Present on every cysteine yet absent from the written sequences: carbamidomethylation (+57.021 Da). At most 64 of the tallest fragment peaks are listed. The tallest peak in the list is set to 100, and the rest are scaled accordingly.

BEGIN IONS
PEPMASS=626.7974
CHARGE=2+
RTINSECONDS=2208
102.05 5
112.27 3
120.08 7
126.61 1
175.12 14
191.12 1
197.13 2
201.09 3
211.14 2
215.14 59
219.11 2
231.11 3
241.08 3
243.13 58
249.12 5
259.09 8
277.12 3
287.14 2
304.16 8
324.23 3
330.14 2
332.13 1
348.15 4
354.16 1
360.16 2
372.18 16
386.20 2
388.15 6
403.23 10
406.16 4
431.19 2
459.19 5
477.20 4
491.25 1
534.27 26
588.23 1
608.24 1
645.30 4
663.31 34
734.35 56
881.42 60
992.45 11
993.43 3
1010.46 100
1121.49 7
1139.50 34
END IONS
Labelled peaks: [(175.12, "y1"), (304.16, "y2"), (403.23, "y3"), (534.27, "y4"), (663.31, "y5"), (734.35, "y6"), (881.42, "y7"), (1010.46, "y8"), (1139.50, "y9"), (243.13, "b2"), (372.18, "b3"), (287.14, "y2-NH3"), (386.20, "y3-NH3"), (645.30, "y5-H2O"), (992.45, "y8-H2O"), (993.43, "y8-NH3"), (1121.49, "y9-H2O"), (354.16, "b3-H2O"), (215.14, "a2"), (191.12, "internal FA-CO"), (201.09, "internal AE"), (219.11, "internal FA"), (231.11, "internal MV"), (241.08, "internal EE-H2O"), (249.12, "internal EF-CO"), (259.09, "internal EE"), (277.12, "internal EF"), (330.14, "internal EFA-H2O"), (332.13, "internal AEM"), (348.15, "internal EFA"), (360.16, "internal EMV"), (388.15, "internal EEF-H2O"), (406.16, "internal EEF"), (431.19, "internal AEMV"), (477.20, "internal EEFA"), (102.05, "imm. E"), (120.08, "imm. F")]
Putative IDs:
#1 IEEFAEMVER	confident
Error: -0.2 ppm
Bond coverage: 9 of 9
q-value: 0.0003
Residues the ladder does not order: none

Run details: Recorded for this sample: run type: standard; material: synthetic tryptic peptide pool. MS2 spectra: HCD, acquired on Orbitrap Fusion ETD. The peptides are synthetic standards.